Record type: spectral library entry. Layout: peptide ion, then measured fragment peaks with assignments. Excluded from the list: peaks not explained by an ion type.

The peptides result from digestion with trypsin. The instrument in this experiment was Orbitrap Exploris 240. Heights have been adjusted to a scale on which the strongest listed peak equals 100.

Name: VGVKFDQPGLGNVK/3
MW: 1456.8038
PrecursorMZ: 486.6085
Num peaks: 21
155.0816 13 int(PG)
157.0973 17 b2
172.0719 12 int(GN)
228.1707 19 a3
342.7057 81 y7++
379.1974 11 b7-NH3++
417.2454 30 y4
432.2607 16 int(GVKF)
439.2299 17 int(PGLGN)
530.3296 25 y5
538.2981 13 int(PGLGNV)
587.3511 60 y6
593.3166 14 y11-NH3++
601.8284 12 y11++
646.3564 27 b6
671.3657 14 y13-NH3++
684.4034 100 y7
757.3950 12 b7-NH3
774.4154 38 b7
795.4363 32 y8-NH3
1057.5358 13 y10-NH3
Probability: 0.99

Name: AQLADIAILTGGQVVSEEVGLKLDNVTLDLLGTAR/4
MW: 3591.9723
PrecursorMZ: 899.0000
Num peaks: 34
175.1191 27 y1
183.0764 28 b2-NH3
185.1286 19 int(LA)
200.1030 98 b2
201.1237 19 int(VT)
243.1093 18 int(GGQ)
300.1552 36 int(LAD)
313.1867 36 b3
344.1566 18 int(TGGQ)
371.1935 20 int(ADIA)
404.2250 100 y4
499.2513 26 b5
517.3099 47 y5
612.3356 43 b6
630.3944 51 y6
683.3721 66 b7
745.4192 78 y7
796.4566 66 b8
849.9927 31 y16++
858.5045 56 y8
909.5435 27 b9
959.5539 93 y9
964.0491 25 y18++
1028.5686 21 y19++
1072.0840 66 y20++
1121.6183 77 y21++
1171.1498 27 y22++
1172.6669 34 y11
1287.6901 26 y12
1292.2004 42 y25++
1342.7189 25 y26++
1399.2756 20 y27++
1400.7765 56 y13
1528.8809 17 y14
Probability: 0.99

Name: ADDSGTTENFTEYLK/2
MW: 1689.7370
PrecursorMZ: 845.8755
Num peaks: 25
159.0766 29 a2
185.0557 12 int(DS-H2O)
187.0714 62 b2
203.0673 17 int(DS)
231.0613 12 int(DD)
244.0933 18 int(EN)
260.1975 28 y2
300.0827 15 int(DDS-H2O)
302.0982 59 b3
318.0932 16 int(DDS)
361.1357 13 a4
389.1320 12 b4
423.2597 58 y3
446.1538 13 b5
529.1904 15 b6-H2O
552.3018 28 y4
653.3494 62 y5
800.4158 29 y6
914.4641 77 y7
1043.5062 71 y8
1144.5504 100 y9
1245.6056 47 y10
1284.6151 14 y11-H2O
1302.6217 66 y11
1389.6564 20 y12
Probability: 0.99